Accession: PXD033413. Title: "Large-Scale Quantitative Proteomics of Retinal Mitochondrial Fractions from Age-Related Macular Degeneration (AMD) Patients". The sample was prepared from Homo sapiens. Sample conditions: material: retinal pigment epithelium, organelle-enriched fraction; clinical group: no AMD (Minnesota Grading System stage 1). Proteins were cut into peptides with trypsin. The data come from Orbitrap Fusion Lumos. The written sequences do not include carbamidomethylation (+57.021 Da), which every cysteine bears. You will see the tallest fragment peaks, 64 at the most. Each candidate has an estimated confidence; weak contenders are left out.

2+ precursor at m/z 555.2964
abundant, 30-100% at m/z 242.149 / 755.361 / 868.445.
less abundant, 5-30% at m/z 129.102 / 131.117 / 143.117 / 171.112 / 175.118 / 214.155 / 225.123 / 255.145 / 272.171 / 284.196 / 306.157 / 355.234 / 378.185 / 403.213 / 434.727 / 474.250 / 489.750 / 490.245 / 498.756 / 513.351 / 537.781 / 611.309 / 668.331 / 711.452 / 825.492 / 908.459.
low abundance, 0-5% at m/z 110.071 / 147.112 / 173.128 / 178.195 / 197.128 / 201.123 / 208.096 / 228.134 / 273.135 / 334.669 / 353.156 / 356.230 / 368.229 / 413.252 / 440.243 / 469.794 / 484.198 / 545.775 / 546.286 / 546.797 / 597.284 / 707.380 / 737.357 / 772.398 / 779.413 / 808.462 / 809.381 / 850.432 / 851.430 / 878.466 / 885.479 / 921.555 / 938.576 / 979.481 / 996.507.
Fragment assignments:
mz,ion
175.12,y1
272.17,y2
403.21,y3
474.25,y4
611.31,y5
306.16,y5++
668.33,y6
334.67,y6++
755.36,y7
378.19,y7++
868.45,y8
434.73,y8++
996.51,y9
498.76,y9++
242.15,b2
355.23,b3
707.38,b7
255.15,y2-NH3
737.36,y7-H2O
850.43,y8-H2O
979.48,y9-NH3
489.75,y9-H2O++
490.25,y9-NH3++
225.12,b2-NH3
214.16,a2
173.13,internal LS-CO
201.12,internal LS
353.16,internal SGHA
110.07,imm H
851.43,y8-H2O isotope
Peptide call: LQLSGHAMPR [0.99]
Precursor error: -2.6 ppm | Backbone bonds with an ion: 9 of 9 | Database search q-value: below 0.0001 | Taxon: Homo sapiens | Neutral mass: 1108.578 Da